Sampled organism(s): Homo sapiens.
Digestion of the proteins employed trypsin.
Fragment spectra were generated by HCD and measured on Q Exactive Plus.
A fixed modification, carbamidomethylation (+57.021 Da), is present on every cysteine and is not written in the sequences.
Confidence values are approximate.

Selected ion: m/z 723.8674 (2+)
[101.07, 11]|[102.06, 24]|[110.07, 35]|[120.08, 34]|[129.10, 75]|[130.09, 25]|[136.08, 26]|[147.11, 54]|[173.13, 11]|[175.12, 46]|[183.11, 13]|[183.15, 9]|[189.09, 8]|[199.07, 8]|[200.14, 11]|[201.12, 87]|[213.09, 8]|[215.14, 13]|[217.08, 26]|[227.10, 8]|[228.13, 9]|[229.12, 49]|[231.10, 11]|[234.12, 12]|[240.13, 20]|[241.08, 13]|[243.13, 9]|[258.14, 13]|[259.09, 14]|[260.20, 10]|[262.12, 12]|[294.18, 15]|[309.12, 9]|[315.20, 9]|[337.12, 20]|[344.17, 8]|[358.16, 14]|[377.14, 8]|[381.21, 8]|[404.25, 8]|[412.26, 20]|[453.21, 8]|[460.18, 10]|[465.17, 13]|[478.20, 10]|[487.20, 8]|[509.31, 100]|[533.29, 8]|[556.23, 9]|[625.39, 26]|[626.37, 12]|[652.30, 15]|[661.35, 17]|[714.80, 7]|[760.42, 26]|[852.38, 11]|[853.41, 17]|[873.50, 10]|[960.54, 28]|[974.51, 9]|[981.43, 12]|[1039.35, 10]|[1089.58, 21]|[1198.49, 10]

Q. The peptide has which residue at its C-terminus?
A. It is lysine (K).

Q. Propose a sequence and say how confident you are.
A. DLEESIVQEEKK (prob. 0.99)

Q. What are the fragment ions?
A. 147.11: y1, 404.25: y3, 533.29: y4, 661.35: y5, 760.42: y6, 873.50: y7, 960.54: y8, 1089.58: y9, 229.12: b2, 358.16: b3, 487.20: b4, 129.10: y1-H2O, 130.09: y1-NH3, 556.23: b5-H2O, 201.12: a2, 101.07: Imm-Q, 102.06: Imm-E

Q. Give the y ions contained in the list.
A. y1, y3, y4, y5, y6, y7, y8 and y9.

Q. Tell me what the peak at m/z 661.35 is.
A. m/z 661.35: y5, the last 5 residues (QEEKK), charge 1+.

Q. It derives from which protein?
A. TBC1 domain family member 2B (TBC1D2B, Q9UPU7), residues 263 to 274.